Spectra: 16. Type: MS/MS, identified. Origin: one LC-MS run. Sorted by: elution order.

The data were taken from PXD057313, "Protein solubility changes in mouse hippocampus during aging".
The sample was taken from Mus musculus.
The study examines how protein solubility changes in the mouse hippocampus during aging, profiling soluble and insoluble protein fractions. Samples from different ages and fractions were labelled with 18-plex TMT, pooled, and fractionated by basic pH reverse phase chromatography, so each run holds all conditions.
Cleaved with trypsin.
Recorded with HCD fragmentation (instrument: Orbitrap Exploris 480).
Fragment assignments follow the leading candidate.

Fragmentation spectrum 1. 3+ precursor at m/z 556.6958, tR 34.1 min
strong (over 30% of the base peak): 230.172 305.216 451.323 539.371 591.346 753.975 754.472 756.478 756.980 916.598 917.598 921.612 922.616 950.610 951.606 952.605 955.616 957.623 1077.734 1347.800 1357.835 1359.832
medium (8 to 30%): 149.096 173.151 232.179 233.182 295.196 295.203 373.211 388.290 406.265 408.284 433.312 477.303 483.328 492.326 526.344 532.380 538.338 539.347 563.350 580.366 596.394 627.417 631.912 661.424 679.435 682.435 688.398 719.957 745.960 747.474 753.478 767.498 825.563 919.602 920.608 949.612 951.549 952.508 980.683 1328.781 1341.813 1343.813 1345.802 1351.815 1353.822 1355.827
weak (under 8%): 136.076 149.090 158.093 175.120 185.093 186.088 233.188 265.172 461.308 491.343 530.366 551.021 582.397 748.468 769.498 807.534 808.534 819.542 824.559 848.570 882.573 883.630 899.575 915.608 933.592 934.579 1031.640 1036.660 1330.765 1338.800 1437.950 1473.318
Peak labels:
451.323 y1 +K(tmtpro)
883.630 y2 +K(tmtpro)
980.683 y3 +P
1077.734 y4 +P
539.371 y4(2+)
596.394 y5(2+) +N
631.912 y6(2+) +A
406.265 b1 +(tmtpro)-T
477.303 b2 +A
591.346 b3 +N
688.398 b4 +P
433.312 y1-H2O
563.350 a3
551.021 precursor-NH3(3+)
627.417 internal-PPK(tmtpro)
305.216 whole tag
Sequence: (tmtpro)-TANPPK(tmtpro)K(tmtpro)
Conf.: 99%

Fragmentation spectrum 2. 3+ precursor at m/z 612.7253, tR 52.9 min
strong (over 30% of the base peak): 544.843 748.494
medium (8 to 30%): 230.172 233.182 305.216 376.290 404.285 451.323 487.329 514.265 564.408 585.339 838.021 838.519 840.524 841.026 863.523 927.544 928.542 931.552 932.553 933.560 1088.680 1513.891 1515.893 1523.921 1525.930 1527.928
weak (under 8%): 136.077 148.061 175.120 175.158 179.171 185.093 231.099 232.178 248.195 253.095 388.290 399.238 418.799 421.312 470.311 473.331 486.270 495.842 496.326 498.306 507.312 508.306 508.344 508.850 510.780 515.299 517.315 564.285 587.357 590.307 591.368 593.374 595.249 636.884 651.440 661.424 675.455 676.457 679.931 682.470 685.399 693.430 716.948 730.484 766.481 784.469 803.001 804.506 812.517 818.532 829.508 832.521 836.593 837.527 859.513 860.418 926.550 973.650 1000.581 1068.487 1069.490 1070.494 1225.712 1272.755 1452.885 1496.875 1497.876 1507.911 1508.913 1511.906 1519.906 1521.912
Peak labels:
451.323 y1 +K(tmtpro)
564.408 y2 +L
651.440 y3 +S
748.494 y4 +P
863.523 y5 +D
1000.581 y6 +H
716.948 y7(2+) +K(tmtpro)
404.285 b1 +(tmtpro)-V
836.593 b2 +K(tmtpro)
418.799 b2(2+)
973.650 b3 +H
487.329 b3(2+)
1088.680 b4 +D
544.843 b4(2+)
593.374 b5(2+) +P
1272.755 b6 +S
636.884 b6(2+)
693.430 b7(2+) +L
730.484 y4-H2O
376.290 a1
685.399 internal-K(tmtpro)HD
305.216 whole tag
Sequence: (tmtpro)-VK(tmtpro)HDPSLK(tmtpro)
Conf.: 99%

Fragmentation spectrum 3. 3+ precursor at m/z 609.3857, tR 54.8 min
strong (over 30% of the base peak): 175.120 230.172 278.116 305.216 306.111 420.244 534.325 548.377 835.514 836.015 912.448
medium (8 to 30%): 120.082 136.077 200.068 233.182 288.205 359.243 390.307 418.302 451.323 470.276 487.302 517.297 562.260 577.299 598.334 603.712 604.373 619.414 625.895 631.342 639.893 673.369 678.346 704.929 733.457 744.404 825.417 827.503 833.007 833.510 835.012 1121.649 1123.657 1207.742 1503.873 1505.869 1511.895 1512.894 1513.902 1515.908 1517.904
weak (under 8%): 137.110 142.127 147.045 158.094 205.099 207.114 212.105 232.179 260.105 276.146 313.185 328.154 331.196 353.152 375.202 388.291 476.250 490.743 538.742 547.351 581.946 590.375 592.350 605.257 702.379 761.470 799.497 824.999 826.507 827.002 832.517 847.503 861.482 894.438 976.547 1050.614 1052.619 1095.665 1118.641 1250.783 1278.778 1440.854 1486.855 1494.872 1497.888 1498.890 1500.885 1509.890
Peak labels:
451.323 y1 +K(tmtpro)
548.377 y2 +P
619.414 y3 +A
733.457 y4 +N
847.503 y5 +N
976.547 y6 +E
704.929 y7(2+) +K(tmtpro)
418.302 b1 +(tmtpro)-L
547.351 b4(2+) +K(tmtpro)EN
1207.742 b5 +N
604.373 b5(2+)
1278.778 b6 +A
639.893 b6(2+)
390.307 a1
1250.783 a6
603.712 precursor-NH3(3+)
305.216 whole tag
Sequence: (tmtpro)-LK(tmtpro)ENNAPK(tmtpro)
Conf.: 99%

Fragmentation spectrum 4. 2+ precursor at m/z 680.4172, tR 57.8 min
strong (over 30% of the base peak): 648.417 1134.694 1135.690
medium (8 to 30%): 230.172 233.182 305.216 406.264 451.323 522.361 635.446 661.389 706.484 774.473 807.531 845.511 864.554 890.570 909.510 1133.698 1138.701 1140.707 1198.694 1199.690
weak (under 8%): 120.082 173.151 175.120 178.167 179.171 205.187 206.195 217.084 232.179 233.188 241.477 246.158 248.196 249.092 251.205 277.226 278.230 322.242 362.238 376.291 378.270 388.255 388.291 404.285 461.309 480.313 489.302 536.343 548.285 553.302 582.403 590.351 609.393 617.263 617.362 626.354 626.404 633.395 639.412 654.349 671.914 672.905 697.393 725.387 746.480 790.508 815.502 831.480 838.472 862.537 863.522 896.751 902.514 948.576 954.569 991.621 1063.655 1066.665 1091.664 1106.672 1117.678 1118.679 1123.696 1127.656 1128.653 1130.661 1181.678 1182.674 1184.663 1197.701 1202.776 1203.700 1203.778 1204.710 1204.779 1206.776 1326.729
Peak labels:
451.323 y1 +K(tmtpro)
522.361 y2 +A
635.446 y3 +L
706.484 y4 +A
807.531 y5 +T
954.569 y6 +M(ox)
406.264 b1 +(tmtpro)-T
553.302 b2 +M(ox)
654.349 b3 +T
725.387 b4 +A
838.472 b5 +L
909.510 b6 +A
790.508 y5-NH3
890.570 y6-CH4SO
489.302 b2-CH4SO
590.351 b3-CH4SO
661.389 b4-CH4SO
774.473 b5-CH4SO
845.511 b6-CH4SO
378.270 a1
626.354 a3
697.393 a4
648.417 precursor-CH4SO(2+)
305.216 whole tag
Sequence: (tmtpro)-TM(ox)TALAK(tmtpro)
Conf.: 99%

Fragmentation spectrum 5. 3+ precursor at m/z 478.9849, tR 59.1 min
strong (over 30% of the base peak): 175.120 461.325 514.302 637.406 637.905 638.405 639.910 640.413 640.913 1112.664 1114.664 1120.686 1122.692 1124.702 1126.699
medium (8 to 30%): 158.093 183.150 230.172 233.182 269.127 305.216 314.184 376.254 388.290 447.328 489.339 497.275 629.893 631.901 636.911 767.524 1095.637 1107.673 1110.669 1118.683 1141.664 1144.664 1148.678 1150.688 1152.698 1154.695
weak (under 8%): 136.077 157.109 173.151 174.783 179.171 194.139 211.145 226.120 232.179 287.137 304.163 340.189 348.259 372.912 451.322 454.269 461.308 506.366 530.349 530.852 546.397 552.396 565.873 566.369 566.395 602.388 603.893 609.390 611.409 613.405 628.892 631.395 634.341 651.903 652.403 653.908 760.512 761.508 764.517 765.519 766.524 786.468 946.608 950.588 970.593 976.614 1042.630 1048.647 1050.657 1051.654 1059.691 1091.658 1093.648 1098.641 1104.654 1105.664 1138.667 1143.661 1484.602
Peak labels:
175.120 y1 +R
304.163 y2 +E
514.302 y4 +PI
946.608 y5 +K(tmtpro)
1059.691 y6 +L
530.349 y6(2+)
376.254 b1 +(tmtpro)-A
489.339 b2 +L
461.325 b3(2+) +K(tmtpro)
566.395 b5(2+) +PI
157.109 y1-H2O
158.093 y1-NH3
287.137 y2-NH3
497.275 y4-NH3
348.259 a1
305.216 whole tag
530.852 y6(2+) isotope
Sequence: (tmtpro)-ALK(tmtpro)PIER
Conf.: 95%

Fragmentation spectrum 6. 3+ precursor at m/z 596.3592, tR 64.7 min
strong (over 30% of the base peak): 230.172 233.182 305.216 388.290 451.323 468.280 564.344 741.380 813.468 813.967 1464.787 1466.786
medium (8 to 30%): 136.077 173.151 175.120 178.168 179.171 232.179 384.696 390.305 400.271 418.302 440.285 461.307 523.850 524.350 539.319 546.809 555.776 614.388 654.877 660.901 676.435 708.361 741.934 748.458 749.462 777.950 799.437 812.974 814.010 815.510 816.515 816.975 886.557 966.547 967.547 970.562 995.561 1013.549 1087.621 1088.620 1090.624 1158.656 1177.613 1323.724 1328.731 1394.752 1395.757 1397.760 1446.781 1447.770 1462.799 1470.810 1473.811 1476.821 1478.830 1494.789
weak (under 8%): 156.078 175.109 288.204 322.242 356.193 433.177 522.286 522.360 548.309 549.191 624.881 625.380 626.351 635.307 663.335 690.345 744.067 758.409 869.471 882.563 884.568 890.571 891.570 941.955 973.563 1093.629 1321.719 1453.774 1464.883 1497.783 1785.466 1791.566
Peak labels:
451.323 y1 +K(tmtpro)
614.388 y2 +Y
523.850 y3(2+) +K(tmtpro)
624.881 y5(2+) +SD
468.280 b1 +(tmtpro)-Y
539.319 b2 +A
626.351 b3 +S
741.380 b4 +D
440.285 a1
136.077 Imm-Y
305.216 whole tag
524.350 y3(2+) isotope
625.380 y5(2+) isotope
Sequence: (tmtpro)-YASDK(tmtpro)YK(tmtpro)
Conf.: 90%

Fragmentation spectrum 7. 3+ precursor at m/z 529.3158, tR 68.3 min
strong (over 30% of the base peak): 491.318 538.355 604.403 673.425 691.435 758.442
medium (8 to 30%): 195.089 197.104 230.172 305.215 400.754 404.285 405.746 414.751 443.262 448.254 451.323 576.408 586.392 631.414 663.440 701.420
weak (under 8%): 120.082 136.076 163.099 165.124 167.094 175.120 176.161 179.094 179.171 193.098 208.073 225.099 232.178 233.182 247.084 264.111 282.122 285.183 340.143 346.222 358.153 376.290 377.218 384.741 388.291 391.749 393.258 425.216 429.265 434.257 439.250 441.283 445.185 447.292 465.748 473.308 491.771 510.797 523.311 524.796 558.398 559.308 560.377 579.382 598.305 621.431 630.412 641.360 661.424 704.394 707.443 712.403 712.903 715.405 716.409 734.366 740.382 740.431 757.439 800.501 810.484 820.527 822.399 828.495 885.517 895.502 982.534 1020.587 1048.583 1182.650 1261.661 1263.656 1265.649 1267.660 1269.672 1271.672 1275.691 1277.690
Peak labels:
451.323 y1 +K(tmtpro)
538.355 y2 +S
701.420 y3 +Y
758.442 y4 +G
895.502 y5 +H
448.254 y5(2+)
982.534 y6 +S
491.771 y6(2+)
1182.650 y8 +SL
404.285 b1 +(tmtpro)-V
491.318 b2 +S
604.403 b3 +L
691.435 b4 +S
828.495 b5 +H
414.751 b5(2+)
885.517 b6 +G
443.262 b6(2+)
1048.583 b7 +Y
524.796 b7(2+)
740.431 y4-H2O
439.250 y5-H2O(2+)
473.308 b2-H2O
586.392 b3-H2O
673.425 b4-H2O
810.484 b5-H2O
405.746 b5-H2O(2+)
434.257 b6-H2O(2+)
559.308 b8-H2O(2+)
376.290 a1
576.408 a3
663.440 a4
800.501 a5
1020.587 a7
523.311 precursor-H2O(3+)
167.094 internal-HG-CO
195.089 internal-HG
197.104 internal-SH-CO
225.099 internal-SH
264.111 internal-SHG-H2O
282.122 internal-SHG
358.153 internal-HGY
425.216 internal-SLSH
445.185 internal-SHGY
136.076 Imm-Y
305.215 whole tag
Sequence: (tmtpro)-VSLSHGYSK(tmtpro)
Conf.: 99%
Apparently also in the isolation window: (tmtpro)-AAIAHLQQK(tmtpro) (3+, m/z 530.00): b2 447.292, b3 560.377, y2 579.382, b4 631.414, y3 707.443, y4 820.527

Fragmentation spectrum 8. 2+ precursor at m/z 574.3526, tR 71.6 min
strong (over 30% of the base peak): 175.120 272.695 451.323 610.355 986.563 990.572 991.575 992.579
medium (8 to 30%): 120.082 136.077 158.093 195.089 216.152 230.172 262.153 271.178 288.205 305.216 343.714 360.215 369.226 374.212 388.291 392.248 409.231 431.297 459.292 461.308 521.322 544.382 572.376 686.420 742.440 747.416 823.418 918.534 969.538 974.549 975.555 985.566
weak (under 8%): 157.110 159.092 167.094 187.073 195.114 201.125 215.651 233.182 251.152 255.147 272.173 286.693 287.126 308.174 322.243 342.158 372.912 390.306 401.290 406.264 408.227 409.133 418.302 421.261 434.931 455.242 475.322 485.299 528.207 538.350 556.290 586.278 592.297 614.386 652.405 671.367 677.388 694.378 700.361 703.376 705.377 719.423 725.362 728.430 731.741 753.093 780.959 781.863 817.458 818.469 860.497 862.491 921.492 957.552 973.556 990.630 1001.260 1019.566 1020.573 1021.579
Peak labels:
175.120 y1 +R
288.205 y2 +L
401.290 y3 +L
538.350 y4 +H
742.440 y6 +FG
406.264 b1 +(tmtpro)-T
610.355 b3 +FG
747.416 b4 +H
374.212 b4(2+)
860.497 b5 +L
157.110 y1-H2O
158.093 y1-NH3
271.178 y2-NH3
521.322 y4-NH3
719.423 a4
120.082 Imm-F
305.216 whole tag
Sequence: (tmtpro)-TFGHLLR
Conf.: 90%

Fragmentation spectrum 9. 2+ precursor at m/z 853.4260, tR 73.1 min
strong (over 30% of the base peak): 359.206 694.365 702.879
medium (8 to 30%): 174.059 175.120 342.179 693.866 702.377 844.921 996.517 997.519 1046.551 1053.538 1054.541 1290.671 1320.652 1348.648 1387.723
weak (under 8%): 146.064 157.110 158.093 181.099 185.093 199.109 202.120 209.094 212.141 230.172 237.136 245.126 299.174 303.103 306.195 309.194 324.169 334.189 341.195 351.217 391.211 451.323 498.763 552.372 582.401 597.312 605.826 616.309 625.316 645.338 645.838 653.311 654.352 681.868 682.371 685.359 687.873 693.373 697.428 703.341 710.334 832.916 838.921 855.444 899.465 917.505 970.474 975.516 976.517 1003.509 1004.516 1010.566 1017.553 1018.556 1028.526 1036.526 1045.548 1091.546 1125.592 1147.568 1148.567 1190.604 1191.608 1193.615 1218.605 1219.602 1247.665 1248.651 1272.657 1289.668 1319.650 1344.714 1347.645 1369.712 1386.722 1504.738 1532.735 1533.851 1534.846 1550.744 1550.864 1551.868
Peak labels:
175.120 y1 +R
359.206 y3 +PS
616.309 y6 +GAE
703.341 y7 +S
899.465 y9 +PV
996.517 y10 +P
498.763 y10(2+)
1053.538 y11 +G
702.377 y14(2+) +PPR
174.059 b1 +(ac)-M
303.103 b2 +E
653.311 b5 +PPR
710.334 b6 +G
1003.509 b9 +PPV
1147.568 b11 +SG
1218.605 b12 +A
1347.645 b13 +E
157.110 y1-H2O
158.093 y1-NH3
245.126 y2-NH3
341.195 y3-H2O
342.179 y3-NH3
1289.668 y13-NH3
645.338 y13-NH3(2+)
1386.722 y14-NH3
693.373 y14-H2O(2+)
693.866 y14-NH3(2+)
146.064 a1
625.316 a5
975.516 a9
1190.604 a12
1319.650 a13
351.217 internal-PPR
976.517 a9 isotope
997.519 y10 isotope
Sequence: (ac)-MEPPRGPPVSGAEPSR
Conf.: 99%

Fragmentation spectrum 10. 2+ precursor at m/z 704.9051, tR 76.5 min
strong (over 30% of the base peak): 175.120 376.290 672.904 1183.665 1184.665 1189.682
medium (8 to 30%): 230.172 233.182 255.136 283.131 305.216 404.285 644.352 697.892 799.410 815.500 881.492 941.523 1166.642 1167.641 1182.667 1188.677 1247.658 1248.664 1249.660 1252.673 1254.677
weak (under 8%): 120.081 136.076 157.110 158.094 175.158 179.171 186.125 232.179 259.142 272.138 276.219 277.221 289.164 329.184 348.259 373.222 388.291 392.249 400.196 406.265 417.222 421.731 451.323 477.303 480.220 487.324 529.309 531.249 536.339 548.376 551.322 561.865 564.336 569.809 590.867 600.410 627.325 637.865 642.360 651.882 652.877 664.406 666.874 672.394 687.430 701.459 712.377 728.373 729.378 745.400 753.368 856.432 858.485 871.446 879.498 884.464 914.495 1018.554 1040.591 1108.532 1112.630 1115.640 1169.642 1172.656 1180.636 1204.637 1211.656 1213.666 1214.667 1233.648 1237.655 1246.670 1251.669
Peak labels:
175.120 y1 +R
289.164 y2 +N
417.222 y3 +Q
644.352 y5 +NI
745.400 y6 +T
858.485 y7 +L
404.285 b1 +(tmtpro)-V
551.322 b2 +M(ox)
664.406 b3 +L
879.498 b5 +TN
157.110 y1-H2O
158.094 y1-NH3
272.138 y2-NH3
400.196 y3-NH3
627.325 y5-NH3
728.373 y6-NH3
941.523 y8-CH4SO
487.324 b2-CH4SO
600.410 b3-CH4SO
701.459 b4-CH4SO
815.500 b5-CH4SO
376.290 a1
672.904 precursor-CH4SO(2+)
305.216 whole tag
Sequence: (tmtpro)-VM(ox)LTNIQNR
Conf.: 90%

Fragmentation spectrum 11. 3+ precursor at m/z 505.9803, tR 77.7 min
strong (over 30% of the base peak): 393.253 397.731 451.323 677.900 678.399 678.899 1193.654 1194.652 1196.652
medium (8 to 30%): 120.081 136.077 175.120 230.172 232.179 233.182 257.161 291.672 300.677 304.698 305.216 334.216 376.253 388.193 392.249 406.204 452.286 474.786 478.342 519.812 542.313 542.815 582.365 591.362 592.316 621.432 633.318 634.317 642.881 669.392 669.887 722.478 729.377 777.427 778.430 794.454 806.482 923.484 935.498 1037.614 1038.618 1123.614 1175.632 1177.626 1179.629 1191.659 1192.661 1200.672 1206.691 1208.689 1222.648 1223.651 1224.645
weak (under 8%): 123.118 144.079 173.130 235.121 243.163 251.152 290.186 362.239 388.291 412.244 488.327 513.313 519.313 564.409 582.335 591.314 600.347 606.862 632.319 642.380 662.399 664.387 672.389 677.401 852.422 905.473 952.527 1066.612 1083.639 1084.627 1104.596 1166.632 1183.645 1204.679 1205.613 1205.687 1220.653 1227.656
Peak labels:
451.323 y1 +K(tmtpro)
564.409 y2 +L
621.432 y3 +G
722.478 y4 +T
452.286 b1 +(tmtpro)-F
304.698 b2(2+) +R
794.454 b4 +AD
397.731 b4(2+)
952.527 b6 +TG
591.362 b2-NH3
662.399 b3-NH3
777.427 b4-NH3
935.498 b6-NH3
120.081 Imm-F
305.216 whole tag
Sequence: (tmtpro)-FRADTGLK(tmtpro)
Conf.: 90%

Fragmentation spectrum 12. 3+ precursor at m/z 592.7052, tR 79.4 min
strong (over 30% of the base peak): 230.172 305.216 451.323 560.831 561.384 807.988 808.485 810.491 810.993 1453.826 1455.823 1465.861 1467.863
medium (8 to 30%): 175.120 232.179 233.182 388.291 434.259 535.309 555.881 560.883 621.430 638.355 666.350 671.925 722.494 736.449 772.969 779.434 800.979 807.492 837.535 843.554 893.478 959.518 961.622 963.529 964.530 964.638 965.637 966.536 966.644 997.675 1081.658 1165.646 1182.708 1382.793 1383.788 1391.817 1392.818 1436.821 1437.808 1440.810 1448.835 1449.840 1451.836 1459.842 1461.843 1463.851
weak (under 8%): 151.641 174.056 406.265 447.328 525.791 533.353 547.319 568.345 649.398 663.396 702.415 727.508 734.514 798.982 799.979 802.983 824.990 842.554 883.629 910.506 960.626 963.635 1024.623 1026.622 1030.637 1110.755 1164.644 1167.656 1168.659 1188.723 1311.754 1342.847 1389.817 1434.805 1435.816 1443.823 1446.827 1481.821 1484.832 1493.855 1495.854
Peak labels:
451.323 y1 +K(tmtpro)
883.629 y2 +K(tmtpro)
997.675 y3 +N
1110.755 y4 +L
555.881 y4(2+)
1342.847 y6 +TM
671.925 y6(2+)
434.259 b1 +(tmtpro)-E
535.309 b2 +T
666.350 b3 +M
779.434 b4 +L
893.478 b5 +N
663.396 b6(2+) +K(tmtpro)
406.265 a1
638.355 a3
305.216 whole tag
Sequence: (tmtpro)-ETMLNK(tmtpro)K(tmtpro)
Conf.: 90%

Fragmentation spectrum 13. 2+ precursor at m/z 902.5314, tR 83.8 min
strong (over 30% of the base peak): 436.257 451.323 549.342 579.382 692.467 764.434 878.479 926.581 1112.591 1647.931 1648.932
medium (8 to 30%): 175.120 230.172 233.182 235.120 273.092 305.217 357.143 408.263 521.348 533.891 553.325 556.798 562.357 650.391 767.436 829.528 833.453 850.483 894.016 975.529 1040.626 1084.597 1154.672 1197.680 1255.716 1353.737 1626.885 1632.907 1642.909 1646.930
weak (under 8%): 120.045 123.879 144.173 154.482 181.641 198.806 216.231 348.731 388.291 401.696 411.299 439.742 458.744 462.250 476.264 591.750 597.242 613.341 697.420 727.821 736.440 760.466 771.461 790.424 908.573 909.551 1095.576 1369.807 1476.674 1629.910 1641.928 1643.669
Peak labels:
451.323 y1 +K(tmtpro)
579.382 y2 +Q
692.467 y3 +L
829.528 y4 +H
926.581 y5 +P
1040.626 y6 +N
1154.672 y7 +N
1255.716 y8 +T
436.257 b1 +(tmtpro)-M
549.342 b2 +I
650.391 b3 +T
764.434 b4 +N
878.479 b5 +N
975.529 b6 +P
1112.591 b7 +H
556.798 b7(2+)
613.341 b8(2+) +L
1353.737 b9 +Q
562.357 y2-NH3
909.551 y5-NH3
408.263 a1
521.348 a2
736.440 a4
850.483 a5
1084.597 a7
894.016 precursor-NH3(2+)
235.120 internal-PH
462.250 internal-NPHL
476.264 internal-PHLQ
305.217 whole tag
Sequence: (tmtpro)-MITNNPHLQK(tmtpro)
Conf.: 99%

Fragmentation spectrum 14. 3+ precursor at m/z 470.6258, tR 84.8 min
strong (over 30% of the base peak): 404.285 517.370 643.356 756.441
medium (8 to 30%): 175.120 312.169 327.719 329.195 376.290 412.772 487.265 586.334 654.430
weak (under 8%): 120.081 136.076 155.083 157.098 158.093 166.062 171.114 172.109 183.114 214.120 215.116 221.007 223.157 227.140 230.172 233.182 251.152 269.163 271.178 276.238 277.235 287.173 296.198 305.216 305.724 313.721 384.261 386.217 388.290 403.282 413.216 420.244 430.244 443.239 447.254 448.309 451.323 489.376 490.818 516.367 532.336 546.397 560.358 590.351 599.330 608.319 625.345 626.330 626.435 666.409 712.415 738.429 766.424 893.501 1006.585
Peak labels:
175.120 y1 +R
329.195 y3 +PG
430.244 y4 +T
487.265 y5 +G
586.334 y6 +V
643.356 y7 +G
756.441 y8 +L
893.501 y9 +H
447.254 y9(2+)
1006.585 y10 +I
404.285 b1 +(tmtpro)-V
517.370 b2 +I
654.430 b3 +H
327.719 b3(2+)
384.261 b4(2+) +L
412.772 b5(2+) +G
490.818 b7(2+) +VG
158.093 y1-NH3
215.116 y2-NH3
312.169 y3-NH3
413.216 y4-NH3
625.345 y7-H2O
626.330 y7-NH3
738.429 y8-H2O
532.336 b8-H2O(2+)
376.290 a1
489.376 a2
626.435 a3
155.083 internal-PG
157.098 internal-GV
171.114 internal-LG
214.120 internal-GVG
223.157 internal-IH-CO
251.152 internal-IH
305.216 whole tag
Sequence: (tmtpro)-VIHLGVGTPGR
Conf.: 99%

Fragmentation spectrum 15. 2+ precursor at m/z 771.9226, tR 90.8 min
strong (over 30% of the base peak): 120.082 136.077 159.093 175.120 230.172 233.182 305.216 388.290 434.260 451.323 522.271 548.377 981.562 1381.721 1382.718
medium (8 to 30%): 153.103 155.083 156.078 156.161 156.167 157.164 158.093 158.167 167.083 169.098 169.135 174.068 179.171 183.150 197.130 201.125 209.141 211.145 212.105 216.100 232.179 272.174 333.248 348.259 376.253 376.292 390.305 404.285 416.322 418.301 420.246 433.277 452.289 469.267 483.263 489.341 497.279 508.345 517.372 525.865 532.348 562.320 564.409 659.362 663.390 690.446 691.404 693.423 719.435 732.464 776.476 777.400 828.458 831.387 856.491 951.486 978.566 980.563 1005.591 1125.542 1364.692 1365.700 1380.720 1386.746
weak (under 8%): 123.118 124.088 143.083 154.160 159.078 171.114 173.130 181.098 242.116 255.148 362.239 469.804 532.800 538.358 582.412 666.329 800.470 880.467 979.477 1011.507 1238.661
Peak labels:
175.120 y1 +R
666.329 y6
880.467 y8 +LT
1011.507 y9 +M
1125.542 y10 +N
418.301 b1 +(tmtpro)-I
532.348 b2 +N
663.390 b3 +M
776.476 b4 +L
1005.591 b7 +TAG
158.093 y1-NH3
390.305 a1
136.077 Imm-Y
305.216 whole tag
Sequence: (tmtpro)-INMLTAGYAER
Conf.: 99%

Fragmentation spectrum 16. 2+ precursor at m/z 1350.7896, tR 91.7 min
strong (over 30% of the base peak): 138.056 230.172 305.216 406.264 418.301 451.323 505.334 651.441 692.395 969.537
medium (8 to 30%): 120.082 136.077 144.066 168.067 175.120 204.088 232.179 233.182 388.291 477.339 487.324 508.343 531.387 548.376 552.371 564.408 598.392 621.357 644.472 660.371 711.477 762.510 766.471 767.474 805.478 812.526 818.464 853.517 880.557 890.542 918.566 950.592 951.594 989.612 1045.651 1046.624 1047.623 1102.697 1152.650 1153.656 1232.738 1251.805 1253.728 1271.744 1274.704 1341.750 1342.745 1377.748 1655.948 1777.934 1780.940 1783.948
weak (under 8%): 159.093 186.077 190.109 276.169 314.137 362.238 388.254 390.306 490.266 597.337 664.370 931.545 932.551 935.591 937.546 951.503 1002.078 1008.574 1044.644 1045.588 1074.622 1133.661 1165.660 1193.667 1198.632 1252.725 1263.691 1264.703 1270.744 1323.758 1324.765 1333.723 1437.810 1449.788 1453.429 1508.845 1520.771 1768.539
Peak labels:
451.323 y1 +K(tmtpro)
598.392 y2 +F
711.477 y3 +I
812.526 y4 +T
1074.622 y6 +DF
1274.704 y8 +AE
406.264 b1 +(tmtpro)-T
621.357 b3 +SQ
692.395 b4 +A
805.478 b5 +I
918.566 b6 +L
1046.624 b7 +Q
664.370 y9-H2O(2+)
120.082 Imm-F
305.216 whole tag
1047.623 b7 isotope
Sequence: (tmtpro)-TSQAILQPVLAAEDFTIFK(tmtpro)
Conf.: 99%